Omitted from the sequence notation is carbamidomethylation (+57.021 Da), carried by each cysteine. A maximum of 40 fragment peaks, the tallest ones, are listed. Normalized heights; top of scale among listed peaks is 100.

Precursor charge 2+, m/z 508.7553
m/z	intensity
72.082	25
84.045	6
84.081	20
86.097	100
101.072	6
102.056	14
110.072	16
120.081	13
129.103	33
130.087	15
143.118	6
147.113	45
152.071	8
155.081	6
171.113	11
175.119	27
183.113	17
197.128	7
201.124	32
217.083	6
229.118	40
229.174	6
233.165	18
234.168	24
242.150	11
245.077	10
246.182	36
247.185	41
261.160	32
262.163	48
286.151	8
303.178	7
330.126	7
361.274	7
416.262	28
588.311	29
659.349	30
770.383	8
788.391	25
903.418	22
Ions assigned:
175.119 y1 +R
303.178 y2 +Q
416.262 y3 +L
588.311 y5 +GD
659.349 y6 +A
788.391 y7 +E
903.418 y8 +D
229.118 b2 +LD
286.151 y2-NH3
770.383 y7-H2O
201.124 a2
217.083 internal DE-CO
242.150 internal LQ
245.077 internal DE
84.045 E-H2O immonium
86.097 L/I immonium
101.072 Q immonium
102.056 E immonium
Putative peptide: LDEAGDLQR (prob. 0.99)
Modified residues: none
Precursor mass error: +2.6 ppm
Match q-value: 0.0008
Taxon: Caenorhabditis elegans

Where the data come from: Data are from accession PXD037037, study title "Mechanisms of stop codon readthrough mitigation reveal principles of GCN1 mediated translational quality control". The study's record names Caenorhabditis elegans and Homo sapiens. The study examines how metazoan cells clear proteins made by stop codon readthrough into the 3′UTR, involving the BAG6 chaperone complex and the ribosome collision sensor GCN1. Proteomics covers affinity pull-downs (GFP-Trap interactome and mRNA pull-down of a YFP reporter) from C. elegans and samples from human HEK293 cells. Proteolytic enzyme: trypsin. Setup: Q Exactive HF, HCD.